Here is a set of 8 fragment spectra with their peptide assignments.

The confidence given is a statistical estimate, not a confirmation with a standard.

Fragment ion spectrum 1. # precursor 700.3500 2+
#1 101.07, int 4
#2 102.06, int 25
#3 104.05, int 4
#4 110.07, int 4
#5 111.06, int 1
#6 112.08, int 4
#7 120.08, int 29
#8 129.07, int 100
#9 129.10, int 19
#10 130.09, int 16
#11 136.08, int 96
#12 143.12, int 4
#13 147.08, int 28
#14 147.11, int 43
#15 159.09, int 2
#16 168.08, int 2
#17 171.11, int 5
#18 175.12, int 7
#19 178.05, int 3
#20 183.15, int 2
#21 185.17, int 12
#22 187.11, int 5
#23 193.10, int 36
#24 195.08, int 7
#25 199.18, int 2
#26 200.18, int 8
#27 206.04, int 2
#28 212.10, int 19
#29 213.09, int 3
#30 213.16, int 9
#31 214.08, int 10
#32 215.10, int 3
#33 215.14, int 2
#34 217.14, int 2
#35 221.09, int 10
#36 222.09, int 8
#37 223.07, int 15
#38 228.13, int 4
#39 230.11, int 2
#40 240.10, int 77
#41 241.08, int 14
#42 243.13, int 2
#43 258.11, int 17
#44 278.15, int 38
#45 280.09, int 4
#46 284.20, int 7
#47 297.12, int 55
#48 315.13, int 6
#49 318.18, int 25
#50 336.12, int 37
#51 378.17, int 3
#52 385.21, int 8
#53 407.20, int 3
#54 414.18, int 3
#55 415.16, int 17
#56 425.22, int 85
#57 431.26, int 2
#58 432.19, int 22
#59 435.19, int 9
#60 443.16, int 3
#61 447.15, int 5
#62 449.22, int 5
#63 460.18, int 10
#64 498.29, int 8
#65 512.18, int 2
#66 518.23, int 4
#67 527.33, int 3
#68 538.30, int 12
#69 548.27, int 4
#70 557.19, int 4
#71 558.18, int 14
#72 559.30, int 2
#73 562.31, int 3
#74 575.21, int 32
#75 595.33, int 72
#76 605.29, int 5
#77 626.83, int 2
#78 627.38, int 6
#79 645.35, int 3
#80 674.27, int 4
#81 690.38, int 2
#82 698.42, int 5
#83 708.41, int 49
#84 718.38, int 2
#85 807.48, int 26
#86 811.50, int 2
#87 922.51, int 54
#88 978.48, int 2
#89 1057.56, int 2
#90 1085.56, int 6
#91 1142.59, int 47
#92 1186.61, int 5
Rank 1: EQGYDVIGIFMK (confident)
Mods: none
Theoretical neutral mass: 1398.6853 Da
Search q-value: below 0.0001
Protein's organism: Bacillus subtilis
Order not shown by the fragments: E1-Q2
Peak labels: 136.08: imm. Y; 425.22: y3; 240.10: b2-H2O; 595.33: y5; 297.12: b3-H2O; 922.51: y8; 708.41: y6; 1142.59: y10; 147.11: y1; 278.15: y2; 336.12: internal-GYD; 193.10: internal-GY-CO; 575.21: b5-H2O; 120.08: imm. F; 807.48: y7; 102.06: a1; 318.18: internal-GIF; 129.10: y1-H2O; 258.11: b2; 130.09: y1-NH3; 241.08: b2-NH3; 185.17: internal-VI-CO; 538.30: y4; 460.18: b4-H2O; 221.09: internal-GY; 213.16: internal-VI; 435.19: internal-GYDV; 385.21: internal-DVIG; 284.20: internal-IGI; 315.13: b3; 1085.56: y9; 171.11: internal-IG; 449.22: internal-GIFM; 187.11: internal-DV-CO; 674.27: b6-H2O; 143.12: internal-IG-CO; 104.05: imm. M; 101.07: imm. Q; 378.17: internal-YDV; 215.10: internal-DV; 230.11: a2; 626.83: y11-H2O^2

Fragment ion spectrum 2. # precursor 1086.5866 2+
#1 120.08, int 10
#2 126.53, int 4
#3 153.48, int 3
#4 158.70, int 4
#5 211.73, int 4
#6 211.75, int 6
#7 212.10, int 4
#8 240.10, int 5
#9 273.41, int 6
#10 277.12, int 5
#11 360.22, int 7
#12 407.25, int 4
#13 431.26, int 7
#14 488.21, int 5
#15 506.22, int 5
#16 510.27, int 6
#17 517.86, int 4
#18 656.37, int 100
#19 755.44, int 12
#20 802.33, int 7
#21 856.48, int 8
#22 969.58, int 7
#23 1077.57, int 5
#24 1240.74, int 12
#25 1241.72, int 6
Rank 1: QTFEQQGIGTLLTVPGAAGGVK (fairly confident)
Mods: none
Theoretical neutral mass: 2171.1586 Da
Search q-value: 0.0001
Protein's organism: Bacillus subtilis
Order not shown by the fragments: Q1-E4, Q5-I8, G9-L11, P15-A17, G19-K22
Peak labels: 656.37: y8; 1240.74: y14; 755.44: y9; 120.08: imm. F; 856.48: y10; 969.58: y11; 360.22: y4; 431.26: y5; 802.33: b7-NH3; 488.21: b4-H2O; 1077.57: prec-H2O^2; 277.12: internal-FE; 506.22: b4; 212.10: b2-H2O

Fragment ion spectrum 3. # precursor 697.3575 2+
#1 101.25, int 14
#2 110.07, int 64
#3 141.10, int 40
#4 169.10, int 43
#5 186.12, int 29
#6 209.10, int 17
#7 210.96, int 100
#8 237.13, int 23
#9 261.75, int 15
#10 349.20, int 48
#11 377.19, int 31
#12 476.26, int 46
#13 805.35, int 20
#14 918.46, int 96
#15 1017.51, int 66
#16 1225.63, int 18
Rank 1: APAHVIDEEREK (fairly confident)
Mods: none
Theoretical neutral mass: 1392.6997 Da
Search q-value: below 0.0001
Protein's organism: Bacillus subtilis
Order not shown by the fragments: A1-P2, A3-H4, I6-K12
Peak labels: 918.46: y7; 1017.51: y8; 110.07: imm. H; 349.20: a4; 476.26: b5; 169.10: b2; 141.10: a2; 377.19: b4; 237.13: internal-HV; 1225.63: y10; 209.10: internal-AH

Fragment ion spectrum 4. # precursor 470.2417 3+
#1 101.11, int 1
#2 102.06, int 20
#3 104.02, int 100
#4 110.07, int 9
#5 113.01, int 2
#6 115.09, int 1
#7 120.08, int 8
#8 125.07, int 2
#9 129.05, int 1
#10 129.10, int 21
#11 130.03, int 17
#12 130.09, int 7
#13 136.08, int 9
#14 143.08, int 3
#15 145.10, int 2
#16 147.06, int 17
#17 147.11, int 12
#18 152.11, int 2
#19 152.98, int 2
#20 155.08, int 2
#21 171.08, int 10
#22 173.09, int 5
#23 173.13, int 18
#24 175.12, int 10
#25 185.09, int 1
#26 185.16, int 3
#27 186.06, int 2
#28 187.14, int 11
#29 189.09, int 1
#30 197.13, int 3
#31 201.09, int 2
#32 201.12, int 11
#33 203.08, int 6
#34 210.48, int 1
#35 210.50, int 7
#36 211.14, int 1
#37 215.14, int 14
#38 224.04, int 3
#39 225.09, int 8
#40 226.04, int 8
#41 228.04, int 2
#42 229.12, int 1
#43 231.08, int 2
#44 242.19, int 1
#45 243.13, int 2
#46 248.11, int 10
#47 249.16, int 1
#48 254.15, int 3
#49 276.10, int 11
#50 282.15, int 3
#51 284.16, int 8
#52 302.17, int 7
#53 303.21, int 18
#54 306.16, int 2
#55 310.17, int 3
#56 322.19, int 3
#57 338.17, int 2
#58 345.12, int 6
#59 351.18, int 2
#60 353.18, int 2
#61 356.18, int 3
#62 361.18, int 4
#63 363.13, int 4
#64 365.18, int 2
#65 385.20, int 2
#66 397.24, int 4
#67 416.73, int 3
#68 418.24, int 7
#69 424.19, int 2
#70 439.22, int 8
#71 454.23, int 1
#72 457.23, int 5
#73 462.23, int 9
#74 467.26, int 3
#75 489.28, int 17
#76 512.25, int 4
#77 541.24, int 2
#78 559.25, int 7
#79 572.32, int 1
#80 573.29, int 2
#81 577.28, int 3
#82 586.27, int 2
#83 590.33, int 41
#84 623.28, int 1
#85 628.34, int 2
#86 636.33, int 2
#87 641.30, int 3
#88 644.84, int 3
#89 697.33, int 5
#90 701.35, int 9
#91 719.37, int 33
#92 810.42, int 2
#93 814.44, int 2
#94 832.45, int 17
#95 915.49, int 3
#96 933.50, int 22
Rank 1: C[+71.0371]TSLTLETADRK (fairly confident)
Protein's organism: Bacillus subtilis
Peak labels: 590.33: y5; 719.37: y6; 933.50: y8; 129.10: y1-H2O; 102.06: imm. E; 303.21: y2; 489.28: y4; 832.45: y7; 147.06: a1; 147.11: y1; 276.10: b2; 248.11: a2; 701.35: y6-H2O; 284.16: internal-TSL-H2O; 130.09: y1-NH3; 559.25: b5-H2O; 302.17: internal-TSL; 418.24: y3; 345.12: b3-H2O; 363.13: b3; 915.49: y8-H2O; 467.26: y8^2; 416.73: y7^2; 351.18: y6-H2O^2; 573.29: y5-NH3; 152.11: y2^2; 814.44: y7-H2O; 101.11: imm. K; 572.32: y5-H2O

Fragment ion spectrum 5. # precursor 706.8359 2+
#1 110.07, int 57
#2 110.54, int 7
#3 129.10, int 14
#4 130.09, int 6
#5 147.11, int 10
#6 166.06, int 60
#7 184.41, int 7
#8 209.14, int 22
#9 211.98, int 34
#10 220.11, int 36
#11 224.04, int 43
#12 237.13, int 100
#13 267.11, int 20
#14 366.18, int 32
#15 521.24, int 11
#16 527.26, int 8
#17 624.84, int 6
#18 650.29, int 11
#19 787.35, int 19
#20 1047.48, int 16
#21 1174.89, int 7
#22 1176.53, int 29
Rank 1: VHEFLHEMNEK (confident)
Mods: none
Theoretical neutral mass: 1411.6554 Da
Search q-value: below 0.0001
Protein's organism: Bacillus subtilis
Order not shown by the fragments: V1-H2, F4-L5, M8-E10
Peak labels: 237.13: b2; 110.07: imm. H; 366.18: b3; 1176.53: y9; 209.14: a2; 267.11: internal-HE; 787.35: y6; 1047.48: y8; 129.10: y1-H2O; 521.24: y4; 650.29: y5; 147.11: y1; 527.26: internal-HEFL; 130.09: y1-NH3

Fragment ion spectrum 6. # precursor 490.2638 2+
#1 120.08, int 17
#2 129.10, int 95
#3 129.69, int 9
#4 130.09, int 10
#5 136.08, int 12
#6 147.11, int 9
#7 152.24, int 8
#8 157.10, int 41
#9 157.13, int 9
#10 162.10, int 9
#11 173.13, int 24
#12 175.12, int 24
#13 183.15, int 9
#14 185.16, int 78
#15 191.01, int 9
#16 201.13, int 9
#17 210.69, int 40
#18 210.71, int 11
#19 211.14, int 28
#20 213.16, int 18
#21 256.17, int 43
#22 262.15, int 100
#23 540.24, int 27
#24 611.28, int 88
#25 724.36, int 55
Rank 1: GVVIAYDSR (confident)
Mods: none
Theoretical neutral mass: 978.5134 Da
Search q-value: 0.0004
Protein's organism: Bacillus subtilis
Order not shown by the fragments: G1-V2, Y6-D7
Peak labels: 262.15: y2; 129.10: a2; 611.28: y5; 185.16: internal-VI-CO; 724.36: y6; 256.17: b3; 157.10: b2; 540.24: y4; 175.12: y1; 213.16: internal-VI; 136.08: imm. Y

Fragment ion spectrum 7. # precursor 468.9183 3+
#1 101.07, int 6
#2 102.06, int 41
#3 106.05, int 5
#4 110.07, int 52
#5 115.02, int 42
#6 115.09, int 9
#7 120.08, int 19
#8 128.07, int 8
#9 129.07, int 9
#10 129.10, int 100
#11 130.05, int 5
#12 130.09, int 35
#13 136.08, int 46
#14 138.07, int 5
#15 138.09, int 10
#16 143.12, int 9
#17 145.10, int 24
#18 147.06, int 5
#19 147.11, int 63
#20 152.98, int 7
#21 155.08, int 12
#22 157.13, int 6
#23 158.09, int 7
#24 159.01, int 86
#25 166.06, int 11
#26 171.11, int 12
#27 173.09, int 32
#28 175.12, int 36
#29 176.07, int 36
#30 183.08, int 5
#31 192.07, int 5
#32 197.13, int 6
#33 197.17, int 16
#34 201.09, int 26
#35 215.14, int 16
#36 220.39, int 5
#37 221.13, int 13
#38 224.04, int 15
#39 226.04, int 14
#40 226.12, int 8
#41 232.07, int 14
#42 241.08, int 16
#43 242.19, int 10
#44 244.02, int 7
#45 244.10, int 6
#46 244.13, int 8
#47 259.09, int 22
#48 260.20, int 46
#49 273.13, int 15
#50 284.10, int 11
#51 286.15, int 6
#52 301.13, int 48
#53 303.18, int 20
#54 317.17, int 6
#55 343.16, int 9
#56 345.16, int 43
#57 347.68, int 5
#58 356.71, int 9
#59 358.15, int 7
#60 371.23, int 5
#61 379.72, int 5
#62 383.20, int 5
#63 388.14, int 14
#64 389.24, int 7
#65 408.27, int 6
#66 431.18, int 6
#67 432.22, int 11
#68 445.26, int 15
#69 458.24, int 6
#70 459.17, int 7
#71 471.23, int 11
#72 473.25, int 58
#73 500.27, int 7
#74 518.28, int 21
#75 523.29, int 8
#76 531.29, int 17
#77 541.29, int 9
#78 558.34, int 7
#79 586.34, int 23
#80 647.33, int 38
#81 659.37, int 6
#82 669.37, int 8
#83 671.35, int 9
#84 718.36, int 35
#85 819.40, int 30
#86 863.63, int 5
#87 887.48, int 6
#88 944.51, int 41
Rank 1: KC[+71.0371]GILTAEEELK (fairly confident)
Protein's organism: Bacillus subtilis
Peak labels: 129.10: y1-H2O; 147.11: y1; 473.25: b4; 260.20: y2; 345.16: internal-C[+71.0371]GI; 102.06: imm. E; 647.33: y5; 130.09: y1-NH3; 718.36: y6; 819.40: y7; 586.34: b5; 518.28: y4; 445.26: a4; 388.14: internal-EEE; 242.19: y2-H2O; 669.37: b6-H2O; 523.29: y9^2; 500.27: y4-H2O; 558.34: a5; 389.24: y3; 431.18: internal-TAEE; 887.48: b8; 458.24: y8-NH3^2; 371.23: y3-H2O; 379.72: b7^2

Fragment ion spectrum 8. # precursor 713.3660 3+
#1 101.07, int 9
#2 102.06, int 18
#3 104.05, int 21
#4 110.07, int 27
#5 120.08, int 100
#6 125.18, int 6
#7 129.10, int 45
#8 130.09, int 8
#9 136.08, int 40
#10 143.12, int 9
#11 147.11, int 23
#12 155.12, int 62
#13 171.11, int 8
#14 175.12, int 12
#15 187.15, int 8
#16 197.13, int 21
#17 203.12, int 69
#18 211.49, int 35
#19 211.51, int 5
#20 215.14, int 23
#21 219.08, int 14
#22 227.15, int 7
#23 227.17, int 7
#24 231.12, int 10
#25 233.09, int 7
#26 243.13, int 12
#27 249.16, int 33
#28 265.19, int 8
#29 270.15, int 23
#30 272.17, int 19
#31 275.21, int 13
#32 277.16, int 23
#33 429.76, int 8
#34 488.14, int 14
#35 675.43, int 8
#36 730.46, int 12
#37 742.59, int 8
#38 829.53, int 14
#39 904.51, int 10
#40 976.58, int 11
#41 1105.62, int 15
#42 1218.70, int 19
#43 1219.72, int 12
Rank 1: VMENM[Oxidation]DAIIEFVDQLVKK (fairly confident)
Mods: oxidation on M5
Theoretical neutral mass: 2137.0799 Da
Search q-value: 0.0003
Protein's organism: Bacillus subtilis
Order not shown by the fragments: V1-M2, E3-I8, V12-V16
Peak labels: 120.08: imm. F; 203.12: a2; 129.10: y1-H2O; 147.11: y1; 104.05: imm. M; 1218.70: y10; 102.06: imm. E; 1105.62: y9; 829.53: y7; 275.21: y2; 976.58: y8; 231.12: b2; 101.07: imm. Q; 130.09: y1-NH3

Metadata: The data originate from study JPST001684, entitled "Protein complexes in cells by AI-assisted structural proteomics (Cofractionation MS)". Source organism: Bacillus subtilis subsp. subtilis str. 168. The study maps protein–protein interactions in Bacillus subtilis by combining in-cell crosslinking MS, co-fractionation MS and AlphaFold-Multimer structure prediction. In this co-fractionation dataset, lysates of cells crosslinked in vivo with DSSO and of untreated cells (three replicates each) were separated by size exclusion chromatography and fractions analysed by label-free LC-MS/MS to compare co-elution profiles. Enzyme used for proteolysis: trypsin. Data were collected on Q Exactive.